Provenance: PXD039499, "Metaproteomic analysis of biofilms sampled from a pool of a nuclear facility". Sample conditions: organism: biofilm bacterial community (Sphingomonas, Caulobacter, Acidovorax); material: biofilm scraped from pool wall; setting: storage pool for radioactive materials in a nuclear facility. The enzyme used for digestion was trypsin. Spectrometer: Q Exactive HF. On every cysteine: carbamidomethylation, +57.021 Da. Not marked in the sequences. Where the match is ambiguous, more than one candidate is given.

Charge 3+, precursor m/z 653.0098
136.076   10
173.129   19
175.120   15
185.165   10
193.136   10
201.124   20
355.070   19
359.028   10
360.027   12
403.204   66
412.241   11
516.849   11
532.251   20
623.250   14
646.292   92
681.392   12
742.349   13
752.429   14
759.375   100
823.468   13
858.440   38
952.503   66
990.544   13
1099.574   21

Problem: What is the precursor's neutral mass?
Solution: The value is 1956.008 Da, the product of (m/z − 1.00728) and 3.

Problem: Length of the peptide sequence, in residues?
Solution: 19 amino acid residues.

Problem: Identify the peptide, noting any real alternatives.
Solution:
1. NKPDLIAAEFVLNEGGGGR, 0.99

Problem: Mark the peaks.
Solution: 175.12 y1, 403.20 y5, 532.25 y6, 646.29 y7, 759.38 y8, 858.44 y9, 681.39 b6, 752.43 b7, 823.47 b8, 412.24 b8++, 952.50 b9, 1099.57 b10, 742.35 y8-NH3

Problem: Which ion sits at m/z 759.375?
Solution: That peak, m/z 759.375, is y8: the last 8 residues (LNEGGGGR), charge 1+.